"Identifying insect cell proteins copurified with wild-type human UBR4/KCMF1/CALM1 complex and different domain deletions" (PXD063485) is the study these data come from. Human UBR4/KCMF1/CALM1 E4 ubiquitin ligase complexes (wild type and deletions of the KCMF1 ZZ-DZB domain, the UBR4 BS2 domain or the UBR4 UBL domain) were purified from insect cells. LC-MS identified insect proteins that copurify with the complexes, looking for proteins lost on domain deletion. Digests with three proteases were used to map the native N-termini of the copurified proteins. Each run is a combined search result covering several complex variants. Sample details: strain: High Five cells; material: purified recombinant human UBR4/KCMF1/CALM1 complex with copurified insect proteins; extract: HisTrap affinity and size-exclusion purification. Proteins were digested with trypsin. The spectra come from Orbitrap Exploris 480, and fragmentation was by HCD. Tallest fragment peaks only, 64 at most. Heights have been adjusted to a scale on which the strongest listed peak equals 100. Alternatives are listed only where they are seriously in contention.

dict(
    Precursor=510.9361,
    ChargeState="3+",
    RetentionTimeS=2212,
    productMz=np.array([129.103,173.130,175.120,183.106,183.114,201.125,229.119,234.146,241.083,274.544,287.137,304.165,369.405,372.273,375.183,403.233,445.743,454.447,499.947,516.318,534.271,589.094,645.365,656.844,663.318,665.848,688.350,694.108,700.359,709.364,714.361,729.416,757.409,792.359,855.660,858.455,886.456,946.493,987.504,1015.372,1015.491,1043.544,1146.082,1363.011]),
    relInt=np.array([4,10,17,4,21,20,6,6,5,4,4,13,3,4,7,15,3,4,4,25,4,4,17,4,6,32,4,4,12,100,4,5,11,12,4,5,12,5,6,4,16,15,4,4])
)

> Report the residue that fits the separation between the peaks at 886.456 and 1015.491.
The distance between the peaks is 129.035, which fits the residue mass of glutamate (E), 129.043.

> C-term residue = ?
Arginine, R.

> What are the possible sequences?
LSMRPTAEELVER (0.99)

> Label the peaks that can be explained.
[(173.130, "a2"), (175.120, "y1"), (183.114, "b2-H2O"), (201.125, "b2"), (229.119, "internal VE"), (287.137, "y2-NH3"), (304.165, "y2"), (375.183, "internal SMR"), (403.233, "y3"), (516.318, "y4"), (645.365, "y5"), (656.844, "y11-H2O(2+)"), (665.848, "y11(2+)"), (700.359, "y12-H2O(2+)"), (709.364, "y12(2+)"), (729.416, "a7"), (757.409, "b7"), (858.455, "a8"), (886.456, "b8"), (946.493, "y8"), (987.504, "a9"), (1015.491, "b9"), (1043.544, "y9")]

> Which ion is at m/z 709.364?
mz=709.364; ion=y12(2+); description=the last 12 residues (SMRPTAEELVER), charge 2+